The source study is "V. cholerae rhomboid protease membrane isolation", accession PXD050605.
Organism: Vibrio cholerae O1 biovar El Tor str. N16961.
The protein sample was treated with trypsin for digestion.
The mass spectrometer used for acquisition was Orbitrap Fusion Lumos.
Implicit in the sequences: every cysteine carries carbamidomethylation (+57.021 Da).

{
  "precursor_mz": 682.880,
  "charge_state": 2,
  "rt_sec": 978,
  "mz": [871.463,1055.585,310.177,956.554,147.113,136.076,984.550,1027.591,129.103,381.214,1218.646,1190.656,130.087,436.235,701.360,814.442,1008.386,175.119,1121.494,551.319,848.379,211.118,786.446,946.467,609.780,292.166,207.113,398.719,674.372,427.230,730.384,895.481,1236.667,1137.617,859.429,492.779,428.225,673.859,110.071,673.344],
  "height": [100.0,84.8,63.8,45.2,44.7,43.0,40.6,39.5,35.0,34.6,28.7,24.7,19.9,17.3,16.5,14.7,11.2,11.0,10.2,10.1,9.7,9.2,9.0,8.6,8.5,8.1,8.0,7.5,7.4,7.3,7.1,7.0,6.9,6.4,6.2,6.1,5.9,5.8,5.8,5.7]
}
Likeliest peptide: ARAETATLGIAYK (prob. 0.99)
Cleavages seen: 8 of 12
Measured neutral mass: 1363.745 Da
Order not fixed by the main ion series: A1-R2, A3-E4, T5-T7
Peaks accounted for:
* 129.103 = y1-H2O
* 130.087 = y1-NH3
* 136.076 = imm Y
* 147.113 = y1
* 211.118 = b2-NH3
* 292.166 = y2-H2O
* 310.177 = y2
* 381.214 = y3
* 398.719 = b8-H2O++
* 427.230 = b9-H2O++
* 428.225 = b4
* 436.235 = b9++
* 492.779 = b10++
* 551.319 = y5
* 674.372 = precursor-NH3++
* 701.360 = b7
* 786.446 = a8
* 814.442 = b8
* 871.463 = b9
* 956.554 = a10
* 984.550 = b10
* 1027.591 = a11
* 1055.585 = b11
* 1137.617 = y11
* 1190.656 = a12
* 1218.646 = b12